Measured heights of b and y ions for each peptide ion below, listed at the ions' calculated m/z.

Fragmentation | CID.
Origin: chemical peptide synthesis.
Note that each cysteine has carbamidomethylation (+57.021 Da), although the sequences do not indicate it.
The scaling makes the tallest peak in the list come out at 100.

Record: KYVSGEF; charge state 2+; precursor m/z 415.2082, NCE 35
{166.086, 46%} <y1>
{292.166, 5%} <b2>
{295.129, 4%} <y2>
{332.669, 4%} <b6 2+>
{352.150, 7%} <y3>
{391.234, 32%} <b3>
{439.182, 26%} <y4>
{478.266, 8%} <b4>
{535.287, 4%} <b5>
{538.251, 6%} <y5>
{664.330, 100%} <b6>

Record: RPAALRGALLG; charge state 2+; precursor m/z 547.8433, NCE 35
{189.123, 6%} <y2>
{254.161, 2%} <b2>
{325.198, 3%} <b3>
{333.214, 14%} <b6 2+>
{361.725, 6%} <b7 2+>
{396.235, 4%} <b4>
{397.243, 3%} <b8 2+>
{430.266, 2%} <y5>
{453.785, 25%} <b9 2+>
{469.793, 11%} <y10 2+>
{509.319, 17%} <b5>
{510.327, 39%} <b10 2+>
{586.367, 2%} <y6>
{665.421, 3%} <b6>
{699.451, 2%} <y7>
{770.488, 6%} <y8>
{841.525, 11%} <y9>
{906.563, 2%} <b9>
{938.578, 100%} <y10>

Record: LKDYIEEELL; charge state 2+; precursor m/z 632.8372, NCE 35
{242.186, 14%} <b2>
{245.186, 48%} <y2>
{357.213, 11%} <b3>
{374.229, 13%} <y3>
{446.227, 4%} <b7 2+>
{503.271, 38%} <y4>
{510.748, 21%} <b8 2+>
{520.277, 56%} <b4>
{567.290, 86%} <b9 2+>
{576.295, 13%} <y9 2+>
{745.398, 20%} <y6>
{762.403, 70%} <b6>
{891.446, 38%} <b7>
{908.461, 6%} <y7>
{1020.488, 100%} <b8>
{1023.488, 11%} <y8>
{1133.573, 54%} <b9>
{1151.583, 3%} <y9>

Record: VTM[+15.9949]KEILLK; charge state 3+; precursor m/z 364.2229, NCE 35
{147.113, 4%} <y1>
{187.144, 1%} <y3 2+>
{201.123, 7%} <b2>
{243.686, 2%} <y4 2+>
{260.197, 6%} <y2>
{303.152, 6%} <b5 2+>
{373.281, 13%} <y3>
{416.236, 4%} <b7 2+>
{445.773, 41%} <y7 2+>
{472.778, 2%} <b8 2+>
{476.254, 1%} <b4>
{486.365, 6%} <y4>
{496.296, 100%} <y8 2+>
{605.296, 2%} <b5>
{615.408, 2%} <y5>
{718.380, 2%} <b6>

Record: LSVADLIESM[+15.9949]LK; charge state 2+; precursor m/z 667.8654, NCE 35
{201.123, 2%} <b2>
{260.197, 5%} <y2>
{300.192, 6%} <b3>
{368.699, 2%} <y6 2+>
{371.229, 11%} <b4>
{407.232, 25%} <y3>
{482.755, 3%} <y8 2+>
{486.256, 14%} <b5>
{494.264, 69%} <y4>
{518.273, 2%} <y9 2+>
{567.807, 27%} <y10 2+>
{599.340, 28%} <b6>
{611.323, 13%} <y11 2+>
{623.307, 100%} <y5>
{712.424, 21%} <b7>
{736.391, 93%} <y6>
{841.467, 23%} <b8>
{849.475, 39%} <y7>
{928.499, 9%} <b9>
{964.502, 69%} <y8>
{1035.539, 57%} <y9>
{1075.534, 7%} <b10>
{1134.608, 25%} <y10>
{1188.618, 14%} <b11>
{1221.640, 3%} <y11>

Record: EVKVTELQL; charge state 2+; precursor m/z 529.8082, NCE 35
{228.644, 1%} <b4 2+>
{229.118, 7%} <b2>
{260.160, 39%} <y2>
{357.213, 9%} <b3>
{373.245, 58%} <y3>
{400.232, 7%} <b7 2+>
{415.753, 8%} <y7 2+>
{456.282, 56%} <b4>
{464.261, 100%} <b8 2+>
{465.287, 42%} <y8 2+>
{502.287, 32%} <y4>
{557.329, 15%} <b5>
{603.335, 16%} <y5>
{686.372, 22%} <b6>
{702.403, 20%} <y6>
{799.456, 35%} <b7>
{830.498, 19%} <y7>
{927.515, 24%} <b8>
{929.567, 1%} <y8>

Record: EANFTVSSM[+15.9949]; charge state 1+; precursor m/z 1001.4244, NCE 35
{315.130, 2%} <b3>
{340.117, 7%} <y3>
{439.186, 33%} <y4>
{462.198, 9%} <b4>
{540.233, 28%} <y5>
{563.246, 13%} <b5>
{662.314, 100%} <b6>
{687.302, 46%} <y6>
{749.346, 37%} <b7>
{801.345, 78%} <y7>
{836.378, 72%} <b8>

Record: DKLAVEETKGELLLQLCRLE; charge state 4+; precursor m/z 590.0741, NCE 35
{261.145, 2%} <y2>
{289.142, 2%} <y4 2+>
{345.684, 13%} <y5 2+>
{400.875, 8%} <b11 3+>
{409.713, 16%} <y6 2+>
{417.246, 9%} <y3>
{428.250, 2%} <b4>
{466.255, 8%} <y7 2+>
{476.264, 8%} <b13 3+>
{513.959, 42%} <b14 3+>
{522.797, 1%} <y8 2+>
{524.964, 3%} <y13 3+>
{527.319, 7%} <b5>
{567.978, 1%} <y14 3+>
{577.276, 48%} <y4>
{579.339, 5%} <y9 2+>
{600.809, 2%} <b11 2+>
{643.860, 2%} <y10 2+>
{644.015, 1%} <y16 3+>
{647.684, 5%} <b17 3+>
{656.361, 5%} <b6>
{657.351, 19%} <b12 2+>
{672.371, 2%} <y11 2+>
{690.360, 50%} <y5>
{699.717, 60%} <b18 3+>
{705.389, 10%} <y18 3+>
{713.893, 91%} <b13 2+>
{748.087, 2%} <y19 3+>
{770.435, 57%} <b14 2+>
{785.404, 3%} <b7>
{786.943, 2%} <y13 2+>
{818.419, 22%} <y6>
{834.464, 100%} <b15 2+>
{886.452, 2%} <b8>
{891.006, 8%} <b16 2+>
{931.503, 2%} <y7>
{1049.072, 3%} <b18 2+>

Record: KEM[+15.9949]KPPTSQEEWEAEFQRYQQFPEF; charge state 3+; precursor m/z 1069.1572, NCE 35
{392.182, 11%} <y3>
{539.250, 6%} <y4>
{795.367, 1%} <y6>
{808.867, 3%} <b13 2+>
{844.385, 2%} <b14 2+>
{908.907, 5%} <b15 2+>
{958.430, 1%} <y7>
{982.441, 4%} <b16 2+>
{1046.470, 4%} <b17 2+>
{1114.532, 3%} <y8>
{1124.521, 7%} <b18 2+>
{1206.052, 11%} <b19 2+>
{1242.590, 2%} <y9>
{1270.082, 20%} <b20 2+>
{1334.111, 31%} <b21 2+>
{1337.098, 4%} <y21 2+>
{1389.659, 3%} <y10>
{1407.645, 100%} <b22 2+>
{1589.738, 1%} <y12>